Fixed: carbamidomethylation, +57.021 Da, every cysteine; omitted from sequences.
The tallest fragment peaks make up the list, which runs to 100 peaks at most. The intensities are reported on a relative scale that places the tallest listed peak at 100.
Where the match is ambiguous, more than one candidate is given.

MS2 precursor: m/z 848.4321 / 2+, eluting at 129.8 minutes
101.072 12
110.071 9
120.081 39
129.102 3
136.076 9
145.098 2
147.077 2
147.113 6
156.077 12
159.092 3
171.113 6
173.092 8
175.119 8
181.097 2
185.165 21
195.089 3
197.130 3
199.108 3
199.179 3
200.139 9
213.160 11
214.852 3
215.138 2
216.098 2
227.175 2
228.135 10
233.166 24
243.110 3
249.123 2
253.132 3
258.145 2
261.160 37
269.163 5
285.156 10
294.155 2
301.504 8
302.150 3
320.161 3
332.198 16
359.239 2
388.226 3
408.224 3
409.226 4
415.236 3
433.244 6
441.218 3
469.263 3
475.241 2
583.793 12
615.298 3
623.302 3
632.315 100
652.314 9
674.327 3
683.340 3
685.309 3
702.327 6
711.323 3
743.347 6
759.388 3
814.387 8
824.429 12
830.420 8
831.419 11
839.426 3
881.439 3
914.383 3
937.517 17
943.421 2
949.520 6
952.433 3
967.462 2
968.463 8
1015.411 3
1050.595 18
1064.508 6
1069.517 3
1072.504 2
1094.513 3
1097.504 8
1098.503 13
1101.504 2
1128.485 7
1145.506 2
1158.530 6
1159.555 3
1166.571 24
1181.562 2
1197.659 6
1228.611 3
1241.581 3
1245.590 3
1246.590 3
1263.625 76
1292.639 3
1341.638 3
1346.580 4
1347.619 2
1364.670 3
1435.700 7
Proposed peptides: {"LFATPPTSTYEEALR": "99%"}
Molecular formula: C77H118N18O25
Calculated mass: 1694.8516 Da
Error: -1.1 ppm
Share of listed intensity explained: 53%
Bonds covered: 9 of 14
Protein match: Regulator of microtubule dynamics protein 1 (RMDN1, A0A8V0YK88)
Order not fixed by the main ion series: L1-F2, T9-E12, A13-L14
What each peak is: {"120.08": "Imm-F", "136.08": "Imm-Y", "145.10": "AT-CO internal", "171.11": "TP-CO internal", "173.09": "AT internal", "175.12": "y1", "181.10": "TP-H2O internal", "199.11": "TP internal", "233.17": "a2", "261.16": "b2", "302.15": "FAT-H2O internal", "320.16": "FAT internal", "332.20": "b3", "359.24": "y3", "415.24": "b4-H2O", "433.24": "b4", "441.22": "y7^2", "583.79": "y10^2", "623.30": "y11-H2O^2", "632.32": "y11^2", "674.33": "y12-NH3^2", "839.43": "p-H2O^2", "881.44": "y7", "968.46": "y8", "1069.52": "y9", "1166.57": "y10", "1246.59": "y11-NH3", "1263.63": "y11", "1364.67": "y12", "1435.70": "y13"}

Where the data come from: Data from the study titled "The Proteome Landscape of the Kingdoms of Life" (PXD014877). Conditions of this sample: organism: Gallus gallus; fraction: high-pH fraction 7. The protease here was trypsin. The peptide ions were fragmented by HCD; the mass spectrometer was Q Exactive.